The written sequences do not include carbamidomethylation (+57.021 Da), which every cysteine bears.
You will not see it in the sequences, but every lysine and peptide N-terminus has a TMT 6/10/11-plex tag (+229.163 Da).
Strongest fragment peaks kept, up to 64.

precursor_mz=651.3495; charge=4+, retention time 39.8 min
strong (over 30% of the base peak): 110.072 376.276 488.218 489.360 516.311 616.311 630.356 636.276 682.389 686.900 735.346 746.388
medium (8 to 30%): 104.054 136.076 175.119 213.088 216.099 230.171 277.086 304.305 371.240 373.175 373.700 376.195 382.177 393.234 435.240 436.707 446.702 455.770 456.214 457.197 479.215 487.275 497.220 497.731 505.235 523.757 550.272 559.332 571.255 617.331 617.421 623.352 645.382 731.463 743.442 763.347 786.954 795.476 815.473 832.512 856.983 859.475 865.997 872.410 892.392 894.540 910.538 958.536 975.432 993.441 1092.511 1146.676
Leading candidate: TLDKDPMLLSGTHVMEGSGR
Match confidence: 0.99
Modifications: only the fixed ones; Elemental formula: C105[13C]8H190N28[15N]2O35S2; Precursor mass error: +1.1 ppm; Intensity explained: 44%; Bonds covered: 13 of 19
Matched peaks: 104.05 (imm. M), 110.07 (imm. H), 175.12 (y1), 213.09 (internal-DP), 230.17 (cleaved tag), 373.18 (y11³⁺), 376.20 (y4), 436.71 (y8²⁺), 488.22 (y5-NH3), 497.22 (internal-HVME), 505.24 (y5), 516.31 (b5²⁺), 559.33 (b3), 623.35 (b13³⁺), 630.36 (b7²⁺), 636.28 (y6), 686.90 (b8²⁺), 735.35 (y7), 743.44 (b9²⁺), 786.95 (b10²⁺), 815.47 (b11²⁺), 856.98 (b12-H2O²⁺), 866.00 (b12²⁺), 872.41 (y8)
Likely co-fragmented peptide: GAEEM(ox)ETVIPVDIM(ox)R/3 at m/z 651.00, with 435.24 (y3), 487.28 (b3), 616.31 (b4), 746.39 (y6), 763.35 (b5), 859.48 (y7), 892.39 (b6), 958.54 (y8), 993.44 (b7), 1092.51 (b8)

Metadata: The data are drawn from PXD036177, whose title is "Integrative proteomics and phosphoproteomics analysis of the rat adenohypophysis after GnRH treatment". The analysed material came from Rattus norvegicus. Experimental condition: material: adenohypophysis; multiplexed conditions: negative control and GnRH (gonadorelin) treated. Proteolysis: trypsin. Data were collected with HCD fragmentation on Q Exactive HF.